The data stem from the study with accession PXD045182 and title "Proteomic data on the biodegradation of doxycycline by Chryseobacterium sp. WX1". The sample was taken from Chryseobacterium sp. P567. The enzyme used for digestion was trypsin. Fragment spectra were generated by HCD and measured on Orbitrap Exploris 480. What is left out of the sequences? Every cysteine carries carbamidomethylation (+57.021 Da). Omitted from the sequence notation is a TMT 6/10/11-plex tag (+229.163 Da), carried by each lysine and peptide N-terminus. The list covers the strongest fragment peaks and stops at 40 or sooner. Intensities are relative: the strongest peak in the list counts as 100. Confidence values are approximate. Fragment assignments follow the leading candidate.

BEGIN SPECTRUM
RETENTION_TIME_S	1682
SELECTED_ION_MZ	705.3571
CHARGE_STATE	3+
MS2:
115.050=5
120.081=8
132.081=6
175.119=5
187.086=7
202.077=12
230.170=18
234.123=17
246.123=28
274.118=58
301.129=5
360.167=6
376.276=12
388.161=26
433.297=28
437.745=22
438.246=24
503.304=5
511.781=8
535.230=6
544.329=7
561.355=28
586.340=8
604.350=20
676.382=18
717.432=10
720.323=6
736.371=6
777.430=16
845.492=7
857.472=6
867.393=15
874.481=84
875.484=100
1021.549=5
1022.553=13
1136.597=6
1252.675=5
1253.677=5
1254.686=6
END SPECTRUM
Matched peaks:
- y1, 175.119
- y6, 720.323
- y7, 867.393
- b3, 503.304
- b4, 604.350
- b5, 717.432
- b6, 845.492
- b4-H2O, 586.340
- immonium F, 120.081
- whole tag, 230.170
Peptide candidates:
* TTATIQTDSVFTNNTDR - 90%
Calculated mass: 2113.0490 Da
Error: +0.2 ppm
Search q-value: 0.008
Measured neutral mass: 2113.049 Da
Order taken from the database: T1-A3, T7-V10, T12-D16